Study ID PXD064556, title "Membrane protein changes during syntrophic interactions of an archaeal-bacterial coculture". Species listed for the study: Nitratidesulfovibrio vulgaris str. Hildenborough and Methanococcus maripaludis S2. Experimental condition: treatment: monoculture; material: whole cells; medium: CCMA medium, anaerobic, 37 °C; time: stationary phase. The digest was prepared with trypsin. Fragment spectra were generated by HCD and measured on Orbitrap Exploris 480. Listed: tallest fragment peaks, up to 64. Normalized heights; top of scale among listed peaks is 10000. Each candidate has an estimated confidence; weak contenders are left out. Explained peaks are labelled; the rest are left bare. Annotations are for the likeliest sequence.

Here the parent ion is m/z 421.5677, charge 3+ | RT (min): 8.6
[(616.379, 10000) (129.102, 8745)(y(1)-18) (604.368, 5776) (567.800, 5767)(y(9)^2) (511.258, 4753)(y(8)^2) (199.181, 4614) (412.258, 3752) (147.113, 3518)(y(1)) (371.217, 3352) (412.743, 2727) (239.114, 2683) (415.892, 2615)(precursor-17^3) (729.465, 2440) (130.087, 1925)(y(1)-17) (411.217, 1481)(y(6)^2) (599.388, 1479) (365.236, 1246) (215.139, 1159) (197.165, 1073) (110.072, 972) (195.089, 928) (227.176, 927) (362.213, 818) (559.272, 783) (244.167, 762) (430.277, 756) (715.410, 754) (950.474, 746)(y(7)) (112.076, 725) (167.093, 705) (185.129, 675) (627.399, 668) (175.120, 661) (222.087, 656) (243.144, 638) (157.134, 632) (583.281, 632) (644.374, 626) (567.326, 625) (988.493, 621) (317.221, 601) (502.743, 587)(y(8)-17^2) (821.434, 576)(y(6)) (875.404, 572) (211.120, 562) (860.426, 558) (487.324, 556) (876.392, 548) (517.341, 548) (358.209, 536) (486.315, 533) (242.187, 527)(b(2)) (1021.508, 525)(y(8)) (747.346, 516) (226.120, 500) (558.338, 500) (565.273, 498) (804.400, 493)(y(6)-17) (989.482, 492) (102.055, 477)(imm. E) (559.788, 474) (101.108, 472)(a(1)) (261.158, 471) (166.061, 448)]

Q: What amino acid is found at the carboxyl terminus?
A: Lysine, written K.

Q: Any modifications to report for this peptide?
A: No, none to report.

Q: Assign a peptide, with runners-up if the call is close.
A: KLAEFRENQK [98%]